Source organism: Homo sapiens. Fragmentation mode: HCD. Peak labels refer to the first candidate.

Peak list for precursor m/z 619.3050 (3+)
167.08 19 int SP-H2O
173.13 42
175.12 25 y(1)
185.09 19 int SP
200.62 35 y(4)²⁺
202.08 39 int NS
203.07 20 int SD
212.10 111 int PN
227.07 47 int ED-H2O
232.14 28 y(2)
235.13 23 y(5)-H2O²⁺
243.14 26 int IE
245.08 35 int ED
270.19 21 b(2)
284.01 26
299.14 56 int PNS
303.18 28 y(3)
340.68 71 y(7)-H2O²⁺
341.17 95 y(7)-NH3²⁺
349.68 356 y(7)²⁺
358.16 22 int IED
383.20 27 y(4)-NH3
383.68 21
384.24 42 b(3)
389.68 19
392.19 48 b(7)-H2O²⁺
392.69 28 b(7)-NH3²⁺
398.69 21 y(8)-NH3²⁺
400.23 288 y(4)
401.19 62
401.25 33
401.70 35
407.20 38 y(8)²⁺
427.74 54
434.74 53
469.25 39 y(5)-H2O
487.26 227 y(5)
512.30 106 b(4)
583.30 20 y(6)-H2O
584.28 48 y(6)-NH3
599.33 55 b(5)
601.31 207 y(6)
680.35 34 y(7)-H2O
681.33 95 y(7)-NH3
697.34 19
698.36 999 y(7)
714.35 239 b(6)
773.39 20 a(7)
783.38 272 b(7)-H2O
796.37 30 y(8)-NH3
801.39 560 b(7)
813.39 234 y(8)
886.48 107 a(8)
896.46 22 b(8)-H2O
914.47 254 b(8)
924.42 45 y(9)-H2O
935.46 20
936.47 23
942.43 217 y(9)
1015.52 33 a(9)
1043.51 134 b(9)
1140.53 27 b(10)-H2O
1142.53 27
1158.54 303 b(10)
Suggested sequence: RLNQSDSIEDPNSPAGR - firm, 99%
Elemental formula: C74H122N26O30; Calculated mass: 1854.8820 Da; Error: +6.0 ppm; Intensity explained: 93%; Taxon: Homo sapiens; Stretches of unproven order: R1-L2